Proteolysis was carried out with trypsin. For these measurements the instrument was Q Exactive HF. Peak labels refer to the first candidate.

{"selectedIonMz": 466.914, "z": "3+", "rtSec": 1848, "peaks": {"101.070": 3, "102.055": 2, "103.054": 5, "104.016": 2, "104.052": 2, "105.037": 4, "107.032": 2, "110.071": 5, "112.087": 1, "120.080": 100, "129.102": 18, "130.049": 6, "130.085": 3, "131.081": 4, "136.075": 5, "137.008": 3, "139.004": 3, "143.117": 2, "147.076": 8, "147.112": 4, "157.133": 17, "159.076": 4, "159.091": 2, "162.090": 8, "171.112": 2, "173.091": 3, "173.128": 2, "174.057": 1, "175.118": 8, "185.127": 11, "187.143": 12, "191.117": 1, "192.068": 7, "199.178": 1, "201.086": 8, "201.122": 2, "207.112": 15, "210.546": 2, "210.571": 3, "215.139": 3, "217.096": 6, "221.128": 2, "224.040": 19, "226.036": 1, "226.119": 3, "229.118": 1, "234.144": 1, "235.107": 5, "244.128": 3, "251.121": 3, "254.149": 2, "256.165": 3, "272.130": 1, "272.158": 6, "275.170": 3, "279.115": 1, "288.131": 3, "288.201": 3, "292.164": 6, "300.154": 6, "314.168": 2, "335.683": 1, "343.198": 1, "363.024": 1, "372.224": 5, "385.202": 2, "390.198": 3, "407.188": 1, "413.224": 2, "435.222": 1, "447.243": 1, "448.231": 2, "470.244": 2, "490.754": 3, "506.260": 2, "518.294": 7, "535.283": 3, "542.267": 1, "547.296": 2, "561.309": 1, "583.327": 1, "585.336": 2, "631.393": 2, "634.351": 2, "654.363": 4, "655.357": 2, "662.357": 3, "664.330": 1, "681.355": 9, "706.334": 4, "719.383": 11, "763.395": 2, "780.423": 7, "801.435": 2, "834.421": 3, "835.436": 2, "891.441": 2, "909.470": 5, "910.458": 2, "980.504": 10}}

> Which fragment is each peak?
[(101.070, "immonium Q"), (102.055, "immonium E"), (120.080, "immonium F"), (130.049, "y(1)-NH3"), (131.081, "internal SA-CO"), (136.075, "immonium Y"), (147.076, "y(1)"), (157.133, "internal AI-CO"), (159.076, "internal SA"), (173.091, "internal AE-CO"), (185.127, "internal AI"), (201.086, "internal AE"), (201.122, "internal EV-CO"), (207.112, "a(2)"), (217.096, "b(2)-H2O"), (229.118, "internal EV"), (235.107, "b(2)"), (244.128, "internal KD"), (254.149, "internal SAI-H2O"), (256.165, "internal AIA"), (272.158, "internal SAI"), (275.170, "y(2)"), (288.131, "b(3)-H2O"), (292.164, "internal YK"), (300.154, "internal AEV"), (314.168, "internal IAE"), (343.198, "internal SAIA"), (372.224, "internal KDK"), (390.198, "y(3)"), (490.754, "y(8)++"), (506.260, "internal VYKD"), (518.294, "y(4)"), (535.283, "internal YKDK"), (547.296, "y(9)++"), (664.330, "y(5)-NH3"), (681.355, "y(5)"), (763.395, "y(6)-NH3"), (780.423, "y(6)"), (909.470, "y(7)"), (980.504, "y(8)")]

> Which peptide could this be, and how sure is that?
1) FSAIAEVYKDKQ - very high